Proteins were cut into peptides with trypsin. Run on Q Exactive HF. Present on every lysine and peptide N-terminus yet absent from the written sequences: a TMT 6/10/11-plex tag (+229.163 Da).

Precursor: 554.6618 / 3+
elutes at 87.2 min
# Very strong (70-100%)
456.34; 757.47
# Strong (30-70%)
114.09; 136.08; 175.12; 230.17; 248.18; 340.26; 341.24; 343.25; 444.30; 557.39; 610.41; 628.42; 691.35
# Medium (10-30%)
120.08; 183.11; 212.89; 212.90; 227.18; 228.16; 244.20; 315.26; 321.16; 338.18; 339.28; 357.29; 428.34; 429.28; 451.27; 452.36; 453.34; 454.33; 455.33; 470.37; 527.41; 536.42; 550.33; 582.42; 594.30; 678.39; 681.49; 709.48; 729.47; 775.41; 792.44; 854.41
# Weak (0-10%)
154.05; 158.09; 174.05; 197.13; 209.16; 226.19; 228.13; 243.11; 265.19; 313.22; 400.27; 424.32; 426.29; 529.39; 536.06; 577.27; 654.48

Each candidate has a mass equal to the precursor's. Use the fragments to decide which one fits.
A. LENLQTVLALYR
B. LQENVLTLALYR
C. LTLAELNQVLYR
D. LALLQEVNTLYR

LTLAELNQVLYR, choice C. b and y ions matched to peaks: 4 for A, 4 for B, 11 for C and 4 for D.

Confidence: 0.99
Ions assigned: 136.08 = imm(Y), 158.09 = y1-NH3, 175.12 = y1, 230.17 = intact tag, 315.26 = a1, 321.16 = y2-NH3, 338.18 = y2, 343.25 = b1, 426.29 = b2-H2O, 444.30 = b2, 451.27 = y3, 529.39 = a3, 550.33 = y4, 557.39 = b3, 610.41 = b4-H2O, 628.42 = b4, 678.39 = y5, 729.47 = a5, 757.47 = b5, 775.41 = y6-NH3, 792.44 = y6